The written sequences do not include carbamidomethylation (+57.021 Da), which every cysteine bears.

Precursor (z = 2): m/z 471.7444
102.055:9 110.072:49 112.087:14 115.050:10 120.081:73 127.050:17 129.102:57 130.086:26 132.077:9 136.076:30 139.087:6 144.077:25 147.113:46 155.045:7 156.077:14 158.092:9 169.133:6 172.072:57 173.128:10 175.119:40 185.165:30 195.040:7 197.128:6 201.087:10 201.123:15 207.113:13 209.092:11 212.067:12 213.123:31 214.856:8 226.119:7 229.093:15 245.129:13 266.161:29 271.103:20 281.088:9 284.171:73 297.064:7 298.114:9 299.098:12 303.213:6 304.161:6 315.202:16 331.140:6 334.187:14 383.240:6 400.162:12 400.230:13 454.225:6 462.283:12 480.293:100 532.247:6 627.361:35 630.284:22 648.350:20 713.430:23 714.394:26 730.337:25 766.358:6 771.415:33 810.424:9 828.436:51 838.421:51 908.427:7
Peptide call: NGGSFPVHK [very strong]
Modifications: none | Molecular formula: C42H63N13O12 | Intensity explained: 60% | Bonds covered: 8 of 8 | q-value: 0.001 | Residues the ladder does not order: none
What each peak is:
480.293	y4
284.171	y2
120.081	imm F
172.072	b2
129.102	y1-H2O
828.436	y8
110.072	imm H
147.113	y1
627.361	y5
771.415	y7
266.161	y2-H2O
130.086	y1-NH3
714.394	y6
144.077	a2
229.093	b3
334.187	PVH internal
245.129	FP internal
299.098	b4-NH3
212.067	b3-NH3
462.283	y4-H2O
115.050	GG internal
810.424	y8-H2O
298.114	b4-H2O
155.045	b2-NH3
197.128	PV internal
169.133	PV-CO internal
383.240	y3

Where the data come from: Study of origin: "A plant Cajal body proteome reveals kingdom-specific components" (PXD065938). Species: Nicotiana benthamiana. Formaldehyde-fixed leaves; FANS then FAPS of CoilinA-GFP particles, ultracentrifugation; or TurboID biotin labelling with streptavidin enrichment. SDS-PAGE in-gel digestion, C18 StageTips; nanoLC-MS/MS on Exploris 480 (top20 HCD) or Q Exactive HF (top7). Recorded for this sample: material: leaf; extract: streptavidin-enriched biotinylated proteins; treatment: biotin labelling; method: Q Exactive HF, top7; pooled peak list. Digestion protease: trypsin. The software merged each recognised isotope cluster into one peak at charge 1.